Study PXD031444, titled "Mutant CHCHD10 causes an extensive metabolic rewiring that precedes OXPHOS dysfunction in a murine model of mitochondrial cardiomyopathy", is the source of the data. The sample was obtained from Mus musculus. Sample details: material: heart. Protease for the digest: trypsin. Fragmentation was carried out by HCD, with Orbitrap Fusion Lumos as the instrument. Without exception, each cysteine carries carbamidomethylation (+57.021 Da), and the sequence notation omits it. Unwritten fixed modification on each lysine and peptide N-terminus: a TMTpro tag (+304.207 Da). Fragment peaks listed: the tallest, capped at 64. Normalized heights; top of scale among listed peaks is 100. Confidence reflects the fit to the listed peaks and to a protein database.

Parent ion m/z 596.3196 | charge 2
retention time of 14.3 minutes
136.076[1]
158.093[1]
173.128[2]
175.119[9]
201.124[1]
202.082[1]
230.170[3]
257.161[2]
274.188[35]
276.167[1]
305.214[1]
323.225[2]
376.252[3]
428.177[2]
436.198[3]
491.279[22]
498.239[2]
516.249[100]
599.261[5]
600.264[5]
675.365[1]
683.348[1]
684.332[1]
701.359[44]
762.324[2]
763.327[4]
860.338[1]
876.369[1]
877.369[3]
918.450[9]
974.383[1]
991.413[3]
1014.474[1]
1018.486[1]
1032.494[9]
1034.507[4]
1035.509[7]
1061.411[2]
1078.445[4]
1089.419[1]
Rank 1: ADPSQDVR
Estimated confidence: 0.99
PTMs: only the fixed ones | Formula: C43[13C]7H83N13[15N]2O18 | Monoisotopic mass: 1190.6216 Da | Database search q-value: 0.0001 | Protein: Collagen alpha-1(VI) chain (Col6a1, Q04857) | Position in protein: 862-869 | Measured neutral mass: 1190.625 Da | Order taken from the database: P3-S4, Q5-D6
Peak assignments:
* 158.093 = y1-NH3
* 175.119 = y1
* 257.161 = y2-NH3
* 274.188 = y2
* 305.214 = tag ion
* 376.252 = b1
* 428.177 = int DPSQ
* 491.279 = b2
* 675.365 = b4
* 683.348 = y6-H2O
* 684.332 = y6-NH3
* 701.359 = y6
* 918.450 = b6